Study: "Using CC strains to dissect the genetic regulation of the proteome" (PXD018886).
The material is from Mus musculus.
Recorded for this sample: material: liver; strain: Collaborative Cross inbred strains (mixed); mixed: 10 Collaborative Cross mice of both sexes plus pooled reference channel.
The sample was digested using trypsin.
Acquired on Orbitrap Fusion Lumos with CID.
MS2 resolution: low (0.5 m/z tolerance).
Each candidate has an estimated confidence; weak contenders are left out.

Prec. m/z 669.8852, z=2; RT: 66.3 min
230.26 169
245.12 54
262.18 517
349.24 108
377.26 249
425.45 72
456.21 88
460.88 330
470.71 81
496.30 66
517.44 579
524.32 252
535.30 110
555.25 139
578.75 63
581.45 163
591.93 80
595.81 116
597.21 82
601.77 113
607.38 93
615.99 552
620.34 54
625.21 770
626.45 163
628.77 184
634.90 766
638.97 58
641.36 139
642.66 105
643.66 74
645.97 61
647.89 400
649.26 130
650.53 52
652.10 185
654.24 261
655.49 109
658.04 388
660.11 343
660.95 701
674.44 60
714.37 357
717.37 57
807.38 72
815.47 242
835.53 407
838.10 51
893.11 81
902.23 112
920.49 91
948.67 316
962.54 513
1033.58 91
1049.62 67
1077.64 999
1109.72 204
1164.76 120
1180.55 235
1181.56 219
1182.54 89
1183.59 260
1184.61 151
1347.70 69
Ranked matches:
1. (+229.16)-FFTPILESR | 99%
Molecular formula: C61[13C]4H100N13[15N]O16
Calculated monoisotopic mass: 1337.7546 Da
Matched intensity: 42%
Bond coverage: 7 of 8
Precursor neutral mass: 1337.756 Da
Explained peaks: 245.12 = y2-NH3 | 262.18 = y2 | 349.24 = a1 | 377.26 = b1 | 496.30 = a2 | 524.32 = b2 | 607.38 = b3-H2O | 625.21 = b3 | 660.95 = precursor-H2O++ | 714.37 = y6 | 815.47 = y7 | 835.53 = b5 | 948.67 = b6 | 962.54 = y8 | 1049.62 = a7 | 1077.64 = b7 | 1164.76 = b8